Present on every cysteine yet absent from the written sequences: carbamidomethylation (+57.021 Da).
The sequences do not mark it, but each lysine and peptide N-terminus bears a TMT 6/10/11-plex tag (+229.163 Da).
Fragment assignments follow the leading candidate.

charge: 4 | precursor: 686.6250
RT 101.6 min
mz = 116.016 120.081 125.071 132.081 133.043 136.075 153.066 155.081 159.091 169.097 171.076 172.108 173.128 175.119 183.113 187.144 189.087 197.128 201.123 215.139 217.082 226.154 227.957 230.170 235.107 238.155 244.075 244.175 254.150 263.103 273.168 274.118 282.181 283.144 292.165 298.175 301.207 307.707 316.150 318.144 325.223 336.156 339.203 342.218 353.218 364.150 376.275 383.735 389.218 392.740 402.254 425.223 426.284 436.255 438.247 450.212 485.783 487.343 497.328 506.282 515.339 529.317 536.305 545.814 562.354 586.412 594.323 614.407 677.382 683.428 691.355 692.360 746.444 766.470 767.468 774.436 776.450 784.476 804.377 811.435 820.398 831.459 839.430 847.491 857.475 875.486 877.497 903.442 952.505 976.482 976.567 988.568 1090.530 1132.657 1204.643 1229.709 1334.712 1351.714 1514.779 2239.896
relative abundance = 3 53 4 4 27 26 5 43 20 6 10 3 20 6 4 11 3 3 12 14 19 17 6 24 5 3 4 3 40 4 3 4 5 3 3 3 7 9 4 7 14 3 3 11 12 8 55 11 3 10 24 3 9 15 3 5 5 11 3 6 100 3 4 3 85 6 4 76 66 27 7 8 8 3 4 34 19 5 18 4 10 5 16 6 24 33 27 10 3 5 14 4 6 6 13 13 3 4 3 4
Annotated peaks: Imm-F at 120.08, Imm-C(cam) at 133.04, Imm-Y at 136.08, int(PG) at 155.08, Imm-W at 159.09, int(VT-28) at 173.13, int(VT-18) at 183.11, int(TL-28) at 187.14, int(TD-28) at 189.09, int(TL-18) at 197.13, int(VT) at 201.12, int(TL) at 215.14, int(TD) at 217.08, intact tag at 230.17, int(DF-28) at 235.11, int(PGV) at 254.15, int(DF) at 263.10, y2-17^2 at 273.17, b1 at 301.21, int(TVD) at 316.15, int(YPG) at 318.14, int(PGVV) at 353.22, int(TDF) at 364.15, y1 at 376.28, b2 at 402.25, a3 at 487.34, b3-18 at 497.33, b3 at 515.34, y7-18^2 at 529.32, y2 at 562.35, a4 at 586.41, b4 at 614.41, y3 at 677.38, a5 at 746.44, b5 at 774.44, y4 at 776.45, a6 at 847.49, b6-18 at 857.48, b6 at 875.49, y5 at 877.50, y6 at 976.57, b7 at 988.57, y8 at 1132.66, b9 at 1204.64, y9 at 1229.71, b10 at 1351.71, b11 at 1514.78
Possible peptides:
- ATLVCTITDFYPGVVTVDWK (confidence 99%)
Precursor mass error: +0.0 ppm
Share of listed intensity explained: 74%
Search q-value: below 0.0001
Residues whose order the peaks leave open: T8-D9, G13-V14

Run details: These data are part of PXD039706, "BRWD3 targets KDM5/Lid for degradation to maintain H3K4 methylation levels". Species sampled: Drosophila melanogaster. Sample conditions: material: embryos; time: 18-24 h after egg laying; extract: anti-HA immunoprecipitation; mixed conditions: BRWD3-HA IP and Oregon-R control IP, 3 replicates each. Digestion protease: trypsin. Setup: Orbitrap Fusion, HCD.